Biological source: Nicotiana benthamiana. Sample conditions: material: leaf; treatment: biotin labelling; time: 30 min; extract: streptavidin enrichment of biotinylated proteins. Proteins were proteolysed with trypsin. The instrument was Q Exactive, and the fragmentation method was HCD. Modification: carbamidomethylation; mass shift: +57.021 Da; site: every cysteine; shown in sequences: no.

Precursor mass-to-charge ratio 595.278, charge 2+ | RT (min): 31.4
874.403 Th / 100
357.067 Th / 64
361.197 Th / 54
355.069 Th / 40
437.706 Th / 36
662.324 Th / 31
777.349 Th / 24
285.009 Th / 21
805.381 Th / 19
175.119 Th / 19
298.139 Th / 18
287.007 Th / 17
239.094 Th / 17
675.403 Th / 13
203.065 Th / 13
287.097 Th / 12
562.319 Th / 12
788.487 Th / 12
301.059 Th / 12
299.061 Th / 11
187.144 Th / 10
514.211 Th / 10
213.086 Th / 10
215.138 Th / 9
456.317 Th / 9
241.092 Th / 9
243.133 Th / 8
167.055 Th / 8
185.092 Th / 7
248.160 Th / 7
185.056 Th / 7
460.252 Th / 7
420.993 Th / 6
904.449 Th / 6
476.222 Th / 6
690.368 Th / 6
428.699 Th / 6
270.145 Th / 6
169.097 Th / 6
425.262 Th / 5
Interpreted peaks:
175.119: y1
185.056: b2-H2O
185.092: internal-PD-CO
203.065: b2
213.086: internal-PD
298.139: b3-H2O
361.197: y2
428.699: y7-H2O²⁺
437.706: y7²⁺
476.222: y3
514.211: internal-PDSVD
662.324: y5
777.349: y6
874.403: y7
Putative peptide: DSLPDSVDWR (near certain, 99%)
Formula: C51H76N14O19
Monoisotopic mass: 1188.5411 Da
Share of listed intensity explained: 49%
Residues whose order the peaks leave open: D1-S2, S6-V7